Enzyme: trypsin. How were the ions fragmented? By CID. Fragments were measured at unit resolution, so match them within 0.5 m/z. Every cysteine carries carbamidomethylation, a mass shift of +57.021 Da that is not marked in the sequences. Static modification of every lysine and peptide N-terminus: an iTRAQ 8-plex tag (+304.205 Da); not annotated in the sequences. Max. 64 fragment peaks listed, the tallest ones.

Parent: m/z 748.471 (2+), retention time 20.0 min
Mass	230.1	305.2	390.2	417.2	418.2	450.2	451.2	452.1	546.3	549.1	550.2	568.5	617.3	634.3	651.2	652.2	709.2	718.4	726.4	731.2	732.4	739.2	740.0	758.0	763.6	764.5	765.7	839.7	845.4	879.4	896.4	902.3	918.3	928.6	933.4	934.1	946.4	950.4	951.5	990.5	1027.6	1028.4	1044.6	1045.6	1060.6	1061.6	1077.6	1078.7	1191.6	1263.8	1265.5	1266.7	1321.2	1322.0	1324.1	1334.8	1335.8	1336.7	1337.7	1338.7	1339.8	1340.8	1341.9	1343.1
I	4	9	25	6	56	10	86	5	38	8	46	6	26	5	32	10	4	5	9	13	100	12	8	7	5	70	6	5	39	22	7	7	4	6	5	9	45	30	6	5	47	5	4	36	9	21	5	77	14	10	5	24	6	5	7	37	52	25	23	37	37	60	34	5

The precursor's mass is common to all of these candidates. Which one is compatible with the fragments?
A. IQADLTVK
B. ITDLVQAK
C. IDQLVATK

Candidate A: IQADLTVK.

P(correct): 99%
Peak identities:
ion	m/z
b4	732.4
y1	451.2
y7	1078.7
y4	764.5
b1	418.2
b7-H2O	1027.6
y2	550.2
b6	946.4
b5	845.4
b2	546.3
b7	1045.6
y3	651.2
y6	950.4
b3	617.3
a1	390.2
y5	879.4
y7-NH3	1061.6
p-H2O^2+	739.2
y3 M+1	652.2
y7-H2O	1060.6
b6-H2O	928.6
y4 M+1	765.7
y6 M+1	951.5
y1 M+1	452.1
y3-NH3	634.3
y6-NH3	933.4